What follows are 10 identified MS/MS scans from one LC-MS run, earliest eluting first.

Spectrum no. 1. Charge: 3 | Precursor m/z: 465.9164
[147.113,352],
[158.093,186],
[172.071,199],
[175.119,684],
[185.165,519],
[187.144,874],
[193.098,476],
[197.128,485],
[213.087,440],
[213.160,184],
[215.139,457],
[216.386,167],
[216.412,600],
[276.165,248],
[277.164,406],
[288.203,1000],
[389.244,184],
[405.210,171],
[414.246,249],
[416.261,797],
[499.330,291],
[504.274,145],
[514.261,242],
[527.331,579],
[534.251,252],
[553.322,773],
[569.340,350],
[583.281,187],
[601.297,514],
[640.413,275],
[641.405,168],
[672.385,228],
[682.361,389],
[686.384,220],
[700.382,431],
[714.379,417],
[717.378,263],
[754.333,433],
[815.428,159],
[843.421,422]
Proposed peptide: DRLESLEHQLR
Certainty: 99%
Could also be: none in contention
Chemical formula: C58H98N20O20; Theoretical neutral mass: 1394.7266 Da; Backbone bonds with an ion: 7 of 10; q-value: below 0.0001; Protein: Neuronal pentraxin 2 (NPTX2, A0AAA9SAB8); Neutral mass: 1394.727 Da
Interpreted peaks: 158.093 (y1-NH3), 175.119 (y1), 277.164 (y4²⁺), 288.203 (y2), 416.261 (y3), 514.261 (b4), 553.322 (y4), 583.281 (b5-H2O), 601.297 (b5), 682.361 (y5), 686.384 (a6), 714.379 (b6), 815.428 (a7), 843.421 (b7)

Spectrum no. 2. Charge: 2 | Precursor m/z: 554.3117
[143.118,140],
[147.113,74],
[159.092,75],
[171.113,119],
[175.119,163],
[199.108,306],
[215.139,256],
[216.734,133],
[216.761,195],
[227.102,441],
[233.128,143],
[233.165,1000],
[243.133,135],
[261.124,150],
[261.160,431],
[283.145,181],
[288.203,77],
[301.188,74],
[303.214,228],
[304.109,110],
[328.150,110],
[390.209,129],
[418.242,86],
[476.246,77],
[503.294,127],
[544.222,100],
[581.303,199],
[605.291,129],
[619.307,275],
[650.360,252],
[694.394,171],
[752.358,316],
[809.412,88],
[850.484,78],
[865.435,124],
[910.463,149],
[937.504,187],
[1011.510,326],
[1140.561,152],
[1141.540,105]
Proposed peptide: VASSLFLGSAR
Certainty: 99%
Could also be: none in contention
Chemical formula: C49H82N14O15; Theoretical neutral mass: 1106.6084 Da; Backbone bonds with an ion: 6 of 10; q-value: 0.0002; Protein: Dual specificity phosphatase 28 (DUSP28, A0AAA9SJS6); Neutral mass: 1106.609 Da
Interpreted peaks: 143.118 (a2), 171.113 (b2), 175.119 (y1), 390.209 (y4), 503.294 (y5), 650.360 (y6), 850.484 (y8), 937.504 (y9)
Apparently also in the isolation window: IFYPETTDIYDRK (3+), giving 147.113 (y1), 261.160 (b2), 303.214 (y2), 418.242 (y3), 581.303 (y4), 809.412 (y6), 910.463 (y7), 1011.510 (y8)

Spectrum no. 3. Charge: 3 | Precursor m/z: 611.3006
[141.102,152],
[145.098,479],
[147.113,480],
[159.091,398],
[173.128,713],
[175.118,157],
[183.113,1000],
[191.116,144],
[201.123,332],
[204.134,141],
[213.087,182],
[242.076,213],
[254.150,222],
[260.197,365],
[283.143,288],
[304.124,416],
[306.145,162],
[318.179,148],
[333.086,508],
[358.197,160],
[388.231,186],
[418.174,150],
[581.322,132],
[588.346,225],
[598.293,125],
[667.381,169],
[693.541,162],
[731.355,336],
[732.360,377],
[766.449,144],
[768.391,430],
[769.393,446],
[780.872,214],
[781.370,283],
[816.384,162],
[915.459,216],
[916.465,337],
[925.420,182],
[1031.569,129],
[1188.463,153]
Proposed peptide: VTAPDSDDHQVMYILK
Certainty: 99%
Could also be: none in contention
Chemical formula: C80H126N20O27S; Theoretical neutral mass: 1830.8822 Da; Backbone bonds with an ion: 7 of 15; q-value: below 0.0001; Protein: Fraser extracellular matrix complex subunit 1 (FRAS1, F1N740); Neutral mass: 1830.880 Da
Interpreted peaks: 147.113 (y1), 173.128 (a2), 183.113 (b2-H2O), 201.123 (b2), 254.150 (b3-H2O), 260.197 (y2), 667.381 (y5), 766.449 (y6), 780.872 (y13²⁺), 781.370 (y13²⁺ M+1), 816.384 (y14²⁺), 1031.569 (y8)

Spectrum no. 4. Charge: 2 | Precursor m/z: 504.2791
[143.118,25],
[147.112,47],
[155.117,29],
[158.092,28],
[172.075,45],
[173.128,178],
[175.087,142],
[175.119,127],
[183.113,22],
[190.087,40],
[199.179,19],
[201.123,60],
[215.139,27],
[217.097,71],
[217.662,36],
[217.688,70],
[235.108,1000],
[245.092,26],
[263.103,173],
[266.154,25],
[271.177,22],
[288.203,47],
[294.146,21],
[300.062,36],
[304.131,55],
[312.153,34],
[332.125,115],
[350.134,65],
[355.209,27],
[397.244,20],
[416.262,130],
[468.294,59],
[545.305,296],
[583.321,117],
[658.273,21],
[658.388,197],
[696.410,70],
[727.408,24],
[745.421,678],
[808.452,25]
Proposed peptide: [Gln->pyro-Glu]-QSILDLAHK
Certainty: 90%
Could also be: none in contention
Chemical formula: C45H74N12O14; Theoretical neutral mass: 1006.5447 Da; Backbone bonds with an ion: 5 of 8; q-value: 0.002; Protein: Branched-chain-amino-acid aminotransferase (BCAT1, A0AAA9SX45); Neutral mass: 1006.544 Da
Interpreted peaks: 147.112 (y1), 294.146 (b3-H2O), 312.153 (b3), 355.209 (y3), 468.294 (y4), 583.321 (y5), 696.410 (y6)

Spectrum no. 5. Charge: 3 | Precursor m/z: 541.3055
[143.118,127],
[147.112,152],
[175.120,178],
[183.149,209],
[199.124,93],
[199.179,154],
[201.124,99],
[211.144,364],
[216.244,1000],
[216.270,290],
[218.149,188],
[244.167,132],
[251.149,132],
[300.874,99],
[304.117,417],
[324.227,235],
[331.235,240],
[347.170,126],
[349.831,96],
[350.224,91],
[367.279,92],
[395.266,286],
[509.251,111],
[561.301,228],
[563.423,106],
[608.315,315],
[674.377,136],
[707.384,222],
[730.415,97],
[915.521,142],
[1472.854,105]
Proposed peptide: HLSGNVVLQLTLGDR
Certainty: 99%
Could also be: none in contention
Chemical formula: C70H120N22O22; Theoretical neutral mass: 1620.8948 Da; Backbone bonds with an ion: 8 of 14; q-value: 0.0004; Neutral mass: 1620.895 Da
Interpreted peaks: 175.120 (y1), 251.149 (b2), 347.170 (y3), 509.251 (b5), 561.301 (y5), 608.315 (b6), 674.377 (y6), 707.384 (b7), 915.521 (y8)

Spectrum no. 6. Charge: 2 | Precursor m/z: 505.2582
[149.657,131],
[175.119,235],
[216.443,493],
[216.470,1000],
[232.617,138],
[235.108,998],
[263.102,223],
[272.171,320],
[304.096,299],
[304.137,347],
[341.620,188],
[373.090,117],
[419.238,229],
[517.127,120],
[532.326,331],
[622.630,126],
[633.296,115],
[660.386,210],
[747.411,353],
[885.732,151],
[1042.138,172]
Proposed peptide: DFSQLFPR
Certainty: 99%
Could also be: none in contention
Chemical formula: C47H68N12O13; Theoretical neutral mass: 1008.5029 Da; Backbone bonds with an ion: 6 of 7; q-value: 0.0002; Protein: Mitogen-activated protein kinase 13 (MAPK13, Q3T0N5); Neutral mass: 1008.502 Da
Interpreted peaks: 175.119 (y1), 235.108 (a2), 263.102 (b2), 272.171 (y2), 419.238 (y3), 532.326 (y4), 660.386 (y5), 747.411 (y6)

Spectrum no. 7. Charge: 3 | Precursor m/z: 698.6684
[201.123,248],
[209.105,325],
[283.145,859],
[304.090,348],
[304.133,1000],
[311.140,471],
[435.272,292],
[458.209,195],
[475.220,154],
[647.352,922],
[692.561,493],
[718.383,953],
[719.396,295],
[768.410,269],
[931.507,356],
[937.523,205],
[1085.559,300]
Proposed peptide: HAVSFMTC[Carbamidomethyl]TQNVAPDIFR
Certainty: 90%
Could also be: none in contention
Chemical formula: C91H140N26O27S2; Theoretical neutral mass: 2092.9823 Da; Backbone bonds with an ion: 5 of 17; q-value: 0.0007; Protein: Peptidyl-glycine alpha-amidating monooxygenase (PAM, P10731); Neutral mass: 2092.983 Da
Interpreted peaks: 209.105 (b2), 435.272 (y3), 647.352 (y5), 718.383 (y6), 931.507 (y8)

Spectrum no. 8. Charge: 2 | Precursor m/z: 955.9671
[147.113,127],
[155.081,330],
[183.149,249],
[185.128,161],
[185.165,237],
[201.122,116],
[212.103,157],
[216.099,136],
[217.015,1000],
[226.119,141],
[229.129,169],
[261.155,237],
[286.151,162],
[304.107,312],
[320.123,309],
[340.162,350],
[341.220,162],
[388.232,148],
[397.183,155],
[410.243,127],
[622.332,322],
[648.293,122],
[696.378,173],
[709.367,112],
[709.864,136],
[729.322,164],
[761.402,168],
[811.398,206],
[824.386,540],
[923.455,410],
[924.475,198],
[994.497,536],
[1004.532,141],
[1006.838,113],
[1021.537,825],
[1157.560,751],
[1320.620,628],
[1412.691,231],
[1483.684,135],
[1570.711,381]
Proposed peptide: VLQSYYYAVSDFSVGGR
Certainty: 99%
Could also be: none in contention
Chemical formula: C88H127N21O27; Theoretical neutral mass: 1909.9210 Da; Backbone bonds with an ion: 9 of 16; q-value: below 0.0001; Protein: Laminin subunit gamma 3 (LAMC3, F1N0T1); Neutral mass: 1909.920 Da
Interpreted peaks: 185.165 (a2), 341.220 (b3), 388.232 (y4), 410.243 (b4-H2O), 622.332 (y6), 824.386 (y8), 923.455 (y9), 994.497 (y10), 1157.560 (y11), 1320.620 (y12), 1483.684 (y13), 1570.711 (y14)

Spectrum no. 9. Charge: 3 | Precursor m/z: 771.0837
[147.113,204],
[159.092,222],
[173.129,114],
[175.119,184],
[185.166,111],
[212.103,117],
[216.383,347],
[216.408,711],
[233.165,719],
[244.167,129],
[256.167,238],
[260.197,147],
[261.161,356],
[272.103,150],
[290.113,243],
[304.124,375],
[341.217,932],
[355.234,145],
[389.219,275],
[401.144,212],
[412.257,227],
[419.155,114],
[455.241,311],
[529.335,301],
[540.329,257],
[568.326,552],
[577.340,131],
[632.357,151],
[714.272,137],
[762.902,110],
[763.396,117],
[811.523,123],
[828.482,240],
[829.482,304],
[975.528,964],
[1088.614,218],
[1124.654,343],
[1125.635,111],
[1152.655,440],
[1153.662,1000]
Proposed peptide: AAIVWKPGGSFSIEEVEVAPPK
Certainty: 90%
Could also be: none in contention
Chemical formula: C108H167N25O31; Theoretical neutral mass: 2310.2260 Da; Backbone bonds with an ion: 6 of 21; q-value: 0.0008; Protein: Alcohol dehydrogenase 6 (class V) (ADH6, A0ABI0P400); Neutral mass: 2310.229 Da
Interpreted peaks: 147.113 (y1), 159.092 (Imm-W), 244.167 (y2), 256.167 (b3), 341.217 (y3), 355.234 (b4), 412.257 (y4)

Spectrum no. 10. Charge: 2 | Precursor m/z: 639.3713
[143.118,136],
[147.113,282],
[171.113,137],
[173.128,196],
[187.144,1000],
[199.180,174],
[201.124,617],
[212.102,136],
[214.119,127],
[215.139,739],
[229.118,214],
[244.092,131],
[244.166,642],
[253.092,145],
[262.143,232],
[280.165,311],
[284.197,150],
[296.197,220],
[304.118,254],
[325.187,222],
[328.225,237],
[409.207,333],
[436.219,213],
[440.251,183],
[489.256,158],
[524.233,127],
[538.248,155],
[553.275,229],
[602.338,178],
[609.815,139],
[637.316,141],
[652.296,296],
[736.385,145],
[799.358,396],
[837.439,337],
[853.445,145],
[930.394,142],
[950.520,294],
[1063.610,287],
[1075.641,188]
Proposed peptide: TLLLTVLDFDK
Certainty: 99%
Could also be: none in contention
Chemical formula: C60H100N12O18; Theoretical neutral mass: 1276.7279 Da; Backbone bonds with an ion: 9 of 10; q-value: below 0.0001; Protein: Synaptotagmin-17 (SYT17, A0AAA9SUI1); Neutral mass: 1276.728 Da
Interpreted peaks: 147.113 (y1), 187.144 (a2), 215.139 (b2), 262.143 (y2), 328.225 (b3), 409.207 (y3), 524.233 (y4), 637.316 (y5), 736.385 (y6), 837.439 (y7), 950.520 (y8), 1063.610 (y9)

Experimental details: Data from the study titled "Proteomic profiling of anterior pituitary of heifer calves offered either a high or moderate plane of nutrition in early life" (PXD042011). The biological source of the sample is Bos taurus. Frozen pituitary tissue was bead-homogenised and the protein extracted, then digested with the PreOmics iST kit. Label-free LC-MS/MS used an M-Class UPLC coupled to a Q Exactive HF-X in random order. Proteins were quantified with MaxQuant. Experimental condition: material: anterior pituitary; time: 21 weeks of age. Digest: trypsin. The fragments were produced by HCD.